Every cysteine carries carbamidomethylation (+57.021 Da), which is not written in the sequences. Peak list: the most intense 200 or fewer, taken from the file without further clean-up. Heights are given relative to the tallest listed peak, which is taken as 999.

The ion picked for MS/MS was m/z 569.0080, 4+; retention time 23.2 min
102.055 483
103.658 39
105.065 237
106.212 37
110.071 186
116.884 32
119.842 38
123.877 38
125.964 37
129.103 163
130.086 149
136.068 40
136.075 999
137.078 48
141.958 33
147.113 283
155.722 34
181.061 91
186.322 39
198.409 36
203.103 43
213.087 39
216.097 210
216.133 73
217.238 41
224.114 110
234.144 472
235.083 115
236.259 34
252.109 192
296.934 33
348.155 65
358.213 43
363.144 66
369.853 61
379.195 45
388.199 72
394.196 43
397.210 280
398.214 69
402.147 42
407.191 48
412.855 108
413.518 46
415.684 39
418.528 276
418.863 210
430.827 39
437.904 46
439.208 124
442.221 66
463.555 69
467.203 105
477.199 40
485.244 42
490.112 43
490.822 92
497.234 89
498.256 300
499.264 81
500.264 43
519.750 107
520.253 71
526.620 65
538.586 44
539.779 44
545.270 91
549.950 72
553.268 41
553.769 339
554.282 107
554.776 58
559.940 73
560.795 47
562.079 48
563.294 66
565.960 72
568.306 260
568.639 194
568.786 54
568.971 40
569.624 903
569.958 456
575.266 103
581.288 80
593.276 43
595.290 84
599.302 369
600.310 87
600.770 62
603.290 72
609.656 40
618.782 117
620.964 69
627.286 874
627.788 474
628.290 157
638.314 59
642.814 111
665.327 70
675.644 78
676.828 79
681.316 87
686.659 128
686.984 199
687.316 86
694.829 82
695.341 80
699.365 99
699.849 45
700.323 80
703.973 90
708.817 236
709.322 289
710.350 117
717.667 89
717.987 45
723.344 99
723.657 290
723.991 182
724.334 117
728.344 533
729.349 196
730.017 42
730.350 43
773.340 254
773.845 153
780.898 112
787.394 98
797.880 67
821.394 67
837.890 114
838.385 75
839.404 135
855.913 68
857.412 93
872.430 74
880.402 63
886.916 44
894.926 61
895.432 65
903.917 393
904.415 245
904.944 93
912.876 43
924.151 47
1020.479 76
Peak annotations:
102.055: imm. E
110.071: imm. H
129.103: y1-H2O
130.086: y1-NH3
136.075: imm. Y
137.078: imm. Y M+1
147.113: y1
203.103: internal TT
213.087: internal PD
216.097: b2
216.133: y2-H2O
224.114: internal NH-CO
234.144: y2
252.109: internal NH
379.195: y3-H2O
397.210: y3
398.214: y3 M+1
418.528: b11+++
418.863: b11+++ M+1
467.203: b4
497.234: b9++
498.256: y4
499.264: y4 M+1
500.264: y4 M+2
553.769: b10++
581.288: y5-H2O
599.302: y5
600.310: y5 M+1
618.782: b11-NH3++
627.286: b11++
627.788: b11++ M+1
628.290: b11++ M+2
708.817: b12++
709.322: b12++ M+1
728.344: y6
729.349: y6 M+1
730.350: y6 M+2
773.340: b13++
773.845: b13++ M+1
797.880: y13++
903.917: y15++
904.415: y15++ M+1
Peptide matches: {"SQNHPDSRAIM(ox)YEETTYSK": "99%"}
Mods: oxidation on M11; Elemental formula: C95H145N27O36S; Monoisotopic mass: 2272.0066 Da; Precursor error: -1.6 ppm; Cleavages seen: 13 of 18; Stretches of unproven order: S1-Q2, N3-H4, P5-D6, S7-A9

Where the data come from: The sample derives from Homo sapiens. Proteins were digested with trypsin. Fragment ions were generated by HCD.